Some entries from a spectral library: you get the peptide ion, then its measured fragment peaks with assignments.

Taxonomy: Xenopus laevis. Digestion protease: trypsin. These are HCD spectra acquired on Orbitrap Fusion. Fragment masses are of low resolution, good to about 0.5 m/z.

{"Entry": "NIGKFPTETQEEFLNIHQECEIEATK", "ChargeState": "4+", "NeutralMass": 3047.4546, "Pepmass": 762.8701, "mz": [129.10, 147.06, 173.12, 183.19, 185.16, 186.11, 200.13, 201.15, 213.06, 217.03, 228.10, 288.23, 315.16, 319.23, 321.19, 326.10, 333.26, 402.18, 443.25, 448.20, 556.91, 561.48, 595.01, 650.38, 659.38, 660.40, 663.04, 668.50, 687.99, 707.99, 743.15, 766.09, 830.39, 838.34, 866.11, 870.32, 873.66, 894.11, 902.46, 922.08, 923.22, 941.45, 967.43, 999.58, 1000.47, 1009.29, 1022.59, 1033.48, 1037.82, 1050.32, 1132.90, 1146.28, 1147.43, 1148.40, 1187.59, 1188.58, 1227.85, 1229.73, 1236.40, 1237.58, 1245.74, 1269.02, 1324.71, 1325.85], "intensity": [6069, 1444, 1992, 1691, 3774, 2466, 8920, 2234, 2324, 1379, 2693, 1670, 821, 1074, 814, 1218, 1055, 796, 762, 1059, 1133, 1269, 930, 1225, 1157, 1214, 9999, 1021, 1257, 2004, 1290, 1302, 2469, 2389, 2088, 2395, 3525, 1463, 2052, 1769, 1980, 2805, 2959, 2097, 1498, 1653, 1457, 1562, 1454, 1402, 898, 1117, 1389, 1328, 2047, 1622, 1278, 990, 2214, 1030, 1561, 1241, 901, 791], "ann": ["y1-H2O", "y1", "", "", "", "", "a2", "", "", "", "b2", "", "", "y3", "", "", "", "", "", "y4", "", "y5", "", "", "", "", "", "", "b12++ or y17+++", "y12++", "", "", "b21+++ or y21+++", "y14++", "b15-H2O++", "b8-NH3", "y22-H2O+++", "", "y15++", "", "", "", "y16++", "", "", "", "", "y9-NH3", "", "y9", "", "y19++", "", "", "y10", "y10 M+1", "", "", "", "", "", "", "", ""]}
ID confidence: 0.99

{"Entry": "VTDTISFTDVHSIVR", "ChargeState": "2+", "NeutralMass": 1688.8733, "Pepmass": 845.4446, "mz": [129.20, 130.06, 136.01, 147.15, 173.15, 175.14, 201.07, 217.20, 274.14, 276.10, 298.14, 299.94, 301.12, 316.22, 318.14, 327.23, 343.23, 399.12, 413.03, 417.16, 467.60, 474.35, 486.25, 488.16, 501.98, 512.24, 571.30, 572.31, 575.40, 589.42, 602.68, 611.36, 612.45, 660.55, 710.35, 711.42, 726.81, 731.85, 754.73, 797.45, 825.44, 827.38, 837.06, 854.57, 926.52, 927.49, 928.59, 1004.22, 1005.13, 1068.94, 1069.62, 1073.60, 1074.61, 1109.58, 1132.65, 1142.64, 1160.57, 1161.52, 1162.50, 1273.61, 1274.74, 1374.68, 1489.84, 1490.71], "intensity": [3781, 1876, 1028, 1629, 1672, 1969, 2084, 1584, 1328, 952, 1293, 1428, 1722, 1203, 1095, 871, 826, 3118, 1523, 3445, 1098, 1171, 1202, 2403, 893, 875, 846, 821, 1264, 1131, 950, 1765, 940, 1146, 2211, 1202, 978, 1044, 934, 1333, 1418, 1459, 2292, 1273, 3523, 2184, 1087, 1443, 2002, 1822, 1385, 3633, 1801, 988, 1268, 1330, 9999, 7105, 3498, 1618, 1430, 1041, 1040, 812], "ann": ["", "", "", "", "a2", "y1", "b2", "", "y2", "", "b3-H2O", "", "", "b3", "", "", "", "b4-H2O", "", "b4", "", "y4", "", "", "", "b5-H2O", "", "", "", "", "", "y5", "y5 M+1", "", "y6", "y6 M+1", "", "", "", "", "y7", "", "", "", "y8", "y8 M+1", "", "", "", "", "", "y9", "y9 M+1", "", "", "", "y10", "y10 M+1", "", "y11", "y11 M+1", "y12", "y13", "y13 M+1"]}
ID confidence: 0.99

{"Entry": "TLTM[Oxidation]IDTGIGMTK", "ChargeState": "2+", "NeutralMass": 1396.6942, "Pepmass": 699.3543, "mz": [129.08, 130.09, 136.06, 143.16, 147.04, 187.10, 214.15, 215.10, 239.14, 248.13, 249.05, 298.20, 316.14, 320.20, 338.13, 344.16, 352.19, 362.23, 421.17, 436.24, 439.15, 440.10, 445.22, 499.17, 508.24, 524.30, 534.24, 551.31, 552.23, 592.16, 606.26, 653.39, 667.41, 671.35, 681.25, 707.35, 757.44, 761.03, 766.25, 773.81, 804.36, 820.49, 822.32, 823.33, 865.43, 891.24, 917.54, 923.78, 935.44, 936.50, 946.56, 964.52, 1001.50, 1018.56, 1019.57, 1082.56, 1083.64, 1085.75, 1101.32, 1119.55, 1120.61, 1183.54, 1184.51, 1185.54], "intensity": [3730, 1638, 3925, 1572, 2069, 9369, 2075, 3779, 1634, 2336, 4753, 1515, 1533, 1653, 4052, 745, 1387, 1632, 3906, 2697, 6371, 1121, 1127, 1612, 1877, 3264, 9999, 1747, 5961, 1667, 2053, 1827, 2450, 4170, 5829, 2164, 793, 665, 913, 955, 908, 1598, 4821, 3791, 2007, 1594, 1138, 1043, 6049, 3134, 1134, 1048, 798, 1478, 685, 1726, 985, 621, 432, 1605, 845, 2754, 1318, 399], "ann": ["y1-H2O", "", "", "", "y1", "a2", "", "b2", "", "y2", "", "b3-H2O", "b3", "", "", "", "", "y3-NH3", "", "y4", "", "", "b4-H2O", "", "", "", "", "", "", "y11++", "y6", "", "", "", "", "y7", "", "", "", "", "y8-H2O", "", "y8", "", "", "", "", "", "y9", "y9 M+1", "", "", "b10-H2O", "", "", "y10", "y10 M+1", "", "", "", "", "y11", "y11 M+1", ""]}
ID confidence: 0.99